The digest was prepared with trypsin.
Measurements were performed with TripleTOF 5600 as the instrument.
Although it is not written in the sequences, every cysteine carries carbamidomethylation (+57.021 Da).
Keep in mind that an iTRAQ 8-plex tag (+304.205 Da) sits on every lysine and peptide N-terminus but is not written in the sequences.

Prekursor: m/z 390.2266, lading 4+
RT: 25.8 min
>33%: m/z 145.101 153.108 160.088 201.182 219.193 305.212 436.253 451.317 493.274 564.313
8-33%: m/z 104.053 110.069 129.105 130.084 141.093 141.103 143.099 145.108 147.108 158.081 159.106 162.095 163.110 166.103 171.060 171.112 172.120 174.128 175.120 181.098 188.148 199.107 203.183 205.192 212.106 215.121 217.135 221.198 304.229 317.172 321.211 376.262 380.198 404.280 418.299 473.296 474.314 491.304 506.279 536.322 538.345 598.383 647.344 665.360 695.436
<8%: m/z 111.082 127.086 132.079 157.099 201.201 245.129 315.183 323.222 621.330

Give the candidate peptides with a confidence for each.
MGATPTPFK
Match probability: 99%
Not ruled out: -

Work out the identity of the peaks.
104.05 (immonium M); 305.21 (cleaved tag); 436.25 (b1); 451.32 (y1); 493.27 (b2); 536.32 (a3); 564.31 (b3); 598.38 (y2); 647.34 (b4-H2O); 665.36 (b4); 695.44 (y3)

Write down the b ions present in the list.
b1, b2, b3 and b4.

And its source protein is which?
Tight junction protein 2 (Tjp2, Q9Z0U1), residues 432 to 440.

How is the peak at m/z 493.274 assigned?
m/z: 493.274 | Ion: b2 | Description: the first 2 residues (MG), charge 1+